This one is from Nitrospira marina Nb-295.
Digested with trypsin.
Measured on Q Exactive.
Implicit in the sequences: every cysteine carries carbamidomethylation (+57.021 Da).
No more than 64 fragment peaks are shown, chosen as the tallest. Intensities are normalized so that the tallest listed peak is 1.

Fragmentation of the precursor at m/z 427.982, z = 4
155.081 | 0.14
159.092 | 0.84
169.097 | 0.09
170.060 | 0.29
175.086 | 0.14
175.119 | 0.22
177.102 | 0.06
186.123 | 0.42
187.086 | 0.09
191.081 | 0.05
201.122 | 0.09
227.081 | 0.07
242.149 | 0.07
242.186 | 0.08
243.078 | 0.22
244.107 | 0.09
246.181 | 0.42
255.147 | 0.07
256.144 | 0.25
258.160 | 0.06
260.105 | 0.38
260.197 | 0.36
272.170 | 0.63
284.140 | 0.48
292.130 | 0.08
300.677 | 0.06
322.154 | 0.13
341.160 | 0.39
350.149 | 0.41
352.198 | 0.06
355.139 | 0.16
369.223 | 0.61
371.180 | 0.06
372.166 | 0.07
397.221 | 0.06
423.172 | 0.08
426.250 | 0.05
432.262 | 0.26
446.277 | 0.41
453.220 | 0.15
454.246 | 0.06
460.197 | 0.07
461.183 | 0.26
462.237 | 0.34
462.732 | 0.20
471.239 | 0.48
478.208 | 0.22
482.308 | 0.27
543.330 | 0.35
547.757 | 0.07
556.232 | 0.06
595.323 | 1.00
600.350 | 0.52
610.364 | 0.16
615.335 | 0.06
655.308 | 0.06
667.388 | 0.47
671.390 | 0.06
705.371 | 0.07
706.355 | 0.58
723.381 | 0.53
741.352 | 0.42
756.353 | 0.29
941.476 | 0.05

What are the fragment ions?
imm(W) = 159.092, b2-NH3 = 169.097, b2 = 186.123, y2-H2O = 242.186, y2 = 260.197, y4++ = 272.170, y5++ = 300.677, int. GPW = 341.160, b7++ = 371.180, int. PWL = 397.221, y3 = 446.277, int. GPWL = 454.246, b9-H2O++ = 462.237, b9++ = 471.239, y4 = 543.330, y5 = 600.350, y6 = 671.390, b7 = 741.352, b9 = 941.476

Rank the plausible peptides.
* GKTTTDHISPAGPWLK (0.99)